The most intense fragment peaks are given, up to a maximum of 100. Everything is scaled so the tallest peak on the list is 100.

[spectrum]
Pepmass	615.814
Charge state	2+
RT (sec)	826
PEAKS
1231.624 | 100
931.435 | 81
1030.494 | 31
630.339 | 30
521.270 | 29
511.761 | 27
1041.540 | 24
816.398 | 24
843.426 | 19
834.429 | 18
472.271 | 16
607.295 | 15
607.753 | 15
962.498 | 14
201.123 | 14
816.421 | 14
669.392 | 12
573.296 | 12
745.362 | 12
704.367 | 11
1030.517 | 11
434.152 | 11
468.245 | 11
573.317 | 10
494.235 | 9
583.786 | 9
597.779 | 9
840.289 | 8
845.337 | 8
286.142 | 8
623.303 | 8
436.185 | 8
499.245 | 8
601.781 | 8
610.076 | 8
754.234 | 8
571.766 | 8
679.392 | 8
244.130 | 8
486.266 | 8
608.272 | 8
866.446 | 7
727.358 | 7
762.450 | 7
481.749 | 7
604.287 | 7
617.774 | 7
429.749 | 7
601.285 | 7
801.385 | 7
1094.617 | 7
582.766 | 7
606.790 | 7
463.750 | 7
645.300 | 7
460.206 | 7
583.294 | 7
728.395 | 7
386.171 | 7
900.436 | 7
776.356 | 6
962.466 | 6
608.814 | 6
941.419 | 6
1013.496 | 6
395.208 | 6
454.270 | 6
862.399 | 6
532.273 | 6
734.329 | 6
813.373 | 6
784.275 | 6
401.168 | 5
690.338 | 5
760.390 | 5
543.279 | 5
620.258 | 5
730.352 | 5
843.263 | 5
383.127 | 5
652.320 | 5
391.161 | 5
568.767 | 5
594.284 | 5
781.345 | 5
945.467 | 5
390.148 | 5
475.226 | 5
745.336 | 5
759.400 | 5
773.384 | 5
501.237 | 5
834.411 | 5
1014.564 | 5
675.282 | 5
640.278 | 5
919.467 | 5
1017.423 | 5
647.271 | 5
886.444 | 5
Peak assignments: b2 = 201.123, y2-H2O = 244.130, y4-H2O = 454.270, b5-H2O = 468.245, y4 = 472.271, y5 = 573.317, b6 = 601.285, parent-NH3++ = 607.295, y6 = 630.339, b7-H2O = 640.278, y7-H2O = 727.358, y7 = 745.362, y8 = 816.398, y9 = 931.435, y10 = 1030.494
First choice: SIVDADGTPLDK, secure, 99%
Mods: none
Elemental formula: C52H87N13O21
Matched intensity: 27%
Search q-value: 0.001
Protein match: Uncharacterized protein (Amuc_0362, B2UMZ5)
Residues: 61-72
Taxon: Akkermansia muciniphila
Precursor neutral mass: 1229.613 Da

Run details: Sample: Akkermansia muciniphila ATCC BAA-835. Experimental condition: strain: ATCC BAA-835; treatment: monoculture; medium: BHI base medium; material: cell pellet; time: 24 h. Enzyme used for proteolysis: trypsin. Spectrometer: timsTOF Pro.